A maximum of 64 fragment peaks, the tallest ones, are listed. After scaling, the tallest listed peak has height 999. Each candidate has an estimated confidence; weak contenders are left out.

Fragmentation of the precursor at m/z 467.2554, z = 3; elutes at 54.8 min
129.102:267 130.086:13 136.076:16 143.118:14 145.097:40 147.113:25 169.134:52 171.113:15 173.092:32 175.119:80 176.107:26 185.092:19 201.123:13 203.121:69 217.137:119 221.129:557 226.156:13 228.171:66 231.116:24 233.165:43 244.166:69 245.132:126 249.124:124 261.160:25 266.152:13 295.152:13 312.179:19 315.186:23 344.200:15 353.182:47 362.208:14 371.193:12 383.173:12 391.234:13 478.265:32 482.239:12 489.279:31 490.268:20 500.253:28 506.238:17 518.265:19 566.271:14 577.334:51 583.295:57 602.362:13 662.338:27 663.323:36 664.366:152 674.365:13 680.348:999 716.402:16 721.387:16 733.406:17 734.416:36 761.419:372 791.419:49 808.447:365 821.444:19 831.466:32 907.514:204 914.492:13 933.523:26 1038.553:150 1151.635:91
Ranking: {"TFIMVKPDGVHR": "99%"}
Elemental formula: C63H102N18O16S | Precursor mass error: +0.1 ppm | Explained intensity: 66% | Backbone bonds with an ion: 8 of 11 | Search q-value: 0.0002 | From protein: Nucleoside diphosphate kinase (g.6984, A0A1B6FKS2) | Measured neutral mass: 1398.744 Da | Stretches of unproven order: T1-F2, D8-V10
Identified fragments: 175.119 = y1, 312.179 = y2, 583.295 = y5, 680.348 = y6, 808.447 = y7, 907.514 = y8, 1038.553 = y9, 1151.635 = y10, 249.124 = b2, 362.208 = b3, 295.152 = y2-NH3, 566.271 = y5-NH3, 662.338 = y6-H2O, 663.323 = y6-NH3, 791.419 = y7-NH3, 231.116 = b2-H2O, 344.200 = b3-H2O, 221.129 = a2, 217.137 = IM-CO internal, 226.156 = KP internal, 228.171 = VK internal, 233.165 = FI-CO internal, 245.132 = IM internal, 261.160 = FI internal, 506.238 = PDGVH internal

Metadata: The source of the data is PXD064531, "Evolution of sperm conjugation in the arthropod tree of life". Experimental condition: organism: Cuerna striata; material: spermatostyles (pooled from several males); extract: SDS-PAGE gel slice, in-gel tryptic digest; fraction: gel slice 4. Digestion protease: trypsin. What were the spectra measured on? Orbitrap Fusion Lumos.